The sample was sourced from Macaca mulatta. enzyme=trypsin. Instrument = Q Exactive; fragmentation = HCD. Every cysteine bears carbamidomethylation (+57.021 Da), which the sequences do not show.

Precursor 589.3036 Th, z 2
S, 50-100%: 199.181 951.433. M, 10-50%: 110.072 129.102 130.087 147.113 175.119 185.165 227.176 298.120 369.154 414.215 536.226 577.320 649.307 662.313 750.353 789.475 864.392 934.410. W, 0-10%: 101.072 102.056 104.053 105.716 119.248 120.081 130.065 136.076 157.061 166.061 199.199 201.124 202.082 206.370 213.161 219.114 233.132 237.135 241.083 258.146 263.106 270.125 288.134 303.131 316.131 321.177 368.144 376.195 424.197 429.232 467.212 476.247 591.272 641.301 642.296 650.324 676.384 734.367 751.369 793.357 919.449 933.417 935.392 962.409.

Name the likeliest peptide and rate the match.
* LISNTLCNSR (confident, 99%)

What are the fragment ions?
175.119 is y1 | 199.181 is a2 | 201.124 is int IS | 202.082 is int SN | 227.176 is b2 | 303.131 is int SNT | 376.195 is y3 | 467.212 is y8-H2O++ | 536.226 is y4 | 649.307 is y5 | 750.353 is y6 | 864.392 is y7 | 933.417 is y8-H2O | 934.410 is y8-NH3 | 951.433 is y8
Probable co-eluting peptide: EWAMADNQSK (2+, m/z 590.26): 147.113 is y1 | 316.131 is b2 | 476.247 is y4 | 591.272 is y5 | 662.313 is y6 | 793.357 is y7